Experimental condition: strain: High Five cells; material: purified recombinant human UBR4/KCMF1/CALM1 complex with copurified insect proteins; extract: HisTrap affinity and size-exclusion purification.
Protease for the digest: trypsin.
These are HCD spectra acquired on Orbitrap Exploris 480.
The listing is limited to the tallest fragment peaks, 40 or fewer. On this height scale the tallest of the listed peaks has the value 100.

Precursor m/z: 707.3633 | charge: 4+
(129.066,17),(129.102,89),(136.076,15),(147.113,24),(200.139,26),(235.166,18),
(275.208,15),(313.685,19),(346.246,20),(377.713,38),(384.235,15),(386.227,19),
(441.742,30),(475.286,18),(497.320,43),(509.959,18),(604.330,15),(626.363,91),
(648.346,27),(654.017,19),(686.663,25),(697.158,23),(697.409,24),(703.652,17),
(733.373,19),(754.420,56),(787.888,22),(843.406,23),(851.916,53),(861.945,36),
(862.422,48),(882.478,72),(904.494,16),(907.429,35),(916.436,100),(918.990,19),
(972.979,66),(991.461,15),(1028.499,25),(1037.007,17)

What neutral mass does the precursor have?
The expression (m/z − 1.00728) × 4 evaluates to 2825.424 Da.

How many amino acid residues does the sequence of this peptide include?
A total of 23 residues.

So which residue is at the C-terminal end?
Lysine (K).

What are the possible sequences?
1) LRNIEQQLEQARDQLEEEEEAKK: 0.99

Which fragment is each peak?
y15 2+ at 916.436, b5 at 626.363, y1-H2O at 129.102, b7 at 882.478, y16 2+ at 972.979, b6 at 754.420, y14 2+ at 851.916, y7 at 862.422, b4 at 497.320, b6 2+ at 377.713, b14 2+ at 861.945, y15-H2O 2+ at 907.429, b7 2+ at 441.742, internal AK at 200.139, y17-NH3 2+ at 1028.499, y1 at 147.113, y14-NH3 2+ at 843.406, y13 2+ at 787.888, y3 at 346.246, b5 2+ at 313.685, y6 at 733.373, y4 at 475.286, y17 2+ at 1037.007, y8 at 991.461, y5 at 604.330, b3 at 384.235, y2 at 275.208

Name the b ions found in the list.
b3, b4, b5, b6, b7 and b14.

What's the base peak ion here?
m/z 916.436 is labelled y15 2+, which refers to the last 15 residues (EQARDQLEEEEEAKK), charge 2+.

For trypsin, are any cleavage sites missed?
missed=3; after R2, R12 and K22.